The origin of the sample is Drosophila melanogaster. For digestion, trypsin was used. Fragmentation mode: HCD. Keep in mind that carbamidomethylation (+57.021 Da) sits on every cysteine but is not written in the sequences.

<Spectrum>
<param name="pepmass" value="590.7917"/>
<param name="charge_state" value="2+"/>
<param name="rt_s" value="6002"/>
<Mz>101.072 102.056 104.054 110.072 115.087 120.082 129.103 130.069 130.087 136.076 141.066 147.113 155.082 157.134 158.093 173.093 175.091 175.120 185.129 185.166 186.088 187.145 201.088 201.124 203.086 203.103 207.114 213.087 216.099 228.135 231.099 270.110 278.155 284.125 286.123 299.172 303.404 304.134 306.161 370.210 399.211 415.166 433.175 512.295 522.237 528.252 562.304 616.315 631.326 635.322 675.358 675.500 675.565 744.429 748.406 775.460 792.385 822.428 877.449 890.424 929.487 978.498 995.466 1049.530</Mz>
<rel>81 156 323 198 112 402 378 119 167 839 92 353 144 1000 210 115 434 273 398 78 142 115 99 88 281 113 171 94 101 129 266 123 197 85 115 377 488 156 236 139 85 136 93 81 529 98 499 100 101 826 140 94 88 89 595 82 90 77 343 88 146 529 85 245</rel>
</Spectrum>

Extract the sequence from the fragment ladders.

For the precursor at m/z 590.7917 in charge state 2+, the neutral mass is 1179.569 Da.

y ions, from the C-terminus, starting at water plus a proton (19.018):
y1 175.120: +156.102 = R
y2 306.161: +131.041 = M
y4 522.237: +216.076 = tentatively D + T, or E + S, order unknown
y5 635.322: +113.085 = L/I
y6 748.406: +113.084 = L/I
y7 877.449: +129.043 = E
y8 978.498: +101.049 = T
y9 1049.530: +71.032 = A
End of the y ladder to MH+: 131.05 = M

b ions: N-terminus first, starting mass one proton (1.007):
b2 203.086: +202.079 = tentatively A + M, or D + S, or T + T, order unknown
b3 304.134: +101.048 = T
b4 433.175: +129.041 = E

Result: MATELL(216.076 Da)MR, incomplete where a mass is shown. Mass does not tell L from I, so L stands for either.

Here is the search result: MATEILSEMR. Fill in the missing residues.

SE accounts for the 216.076 gap (calc. 216.075).
Peptide mass: 1179.563 Da (calculated).

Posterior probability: 99%
Ion assignments:
- 102.056: imm. E
- 104.054: imm. M
- 158.093: y1-NH3
- 175.091: a2
- 175.120: y1
- 203.086: b2
- 286.123: b3-H2O
- 304.134: b3
- 306.161: y2
- 415.166: b4-H2O
- 433.175: b4
- 522.237: y4
- 528.252: b5-H2O
- 635.322: y5
- 748.406: y6
- 877.449: y7
- 978.498: y8
- 1049.530: y9